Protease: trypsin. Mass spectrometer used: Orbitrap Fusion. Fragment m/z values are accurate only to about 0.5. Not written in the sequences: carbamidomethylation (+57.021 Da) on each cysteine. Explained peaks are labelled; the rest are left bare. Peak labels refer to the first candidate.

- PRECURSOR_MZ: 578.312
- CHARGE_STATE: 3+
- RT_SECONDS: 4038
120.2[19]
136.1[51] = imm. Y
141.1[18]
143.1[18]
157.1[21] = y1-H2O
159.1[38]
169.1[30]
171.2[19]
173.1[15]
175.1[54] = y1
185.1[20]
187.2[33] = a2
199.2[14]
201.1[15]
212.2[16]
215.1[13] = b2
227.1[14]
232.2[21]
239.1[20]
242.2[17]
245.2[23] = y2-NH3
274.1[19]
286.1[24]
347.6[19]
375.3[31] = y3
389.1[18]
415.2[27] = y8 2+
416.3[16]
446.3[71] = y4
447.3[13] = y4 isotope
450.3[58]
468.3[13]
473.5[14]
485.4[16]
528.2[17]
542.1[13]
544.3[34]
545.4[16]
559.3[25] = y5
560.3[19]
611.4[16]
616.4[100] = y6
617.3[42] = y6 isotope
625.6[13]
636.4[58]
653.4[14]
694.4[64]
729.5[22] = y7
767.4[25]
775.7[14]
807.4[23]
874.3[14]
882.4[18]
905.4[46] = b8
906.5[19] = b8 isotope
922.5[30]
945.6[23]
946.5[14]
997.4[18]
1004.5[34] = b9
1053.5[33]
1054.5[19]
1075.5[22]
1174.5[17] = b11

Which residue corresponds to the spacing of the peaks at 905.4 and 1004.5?
Here the gap is 99.1, a match for valine (V) with its residue mass of 99.1.

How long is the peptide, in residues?
16 residues.

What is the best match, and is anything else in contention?
LTYSHSTDVLGIALSR - 99%

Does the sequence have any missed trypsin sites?
Zero missed sites.

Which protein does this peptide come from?
Beta-lactamase (MSMEG_3040, A0QWR8), residues 169 to 184; it is shared, with other genes numbering 1.

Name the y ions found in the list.
y1, y3, y4, y5, y6, y7 and y8.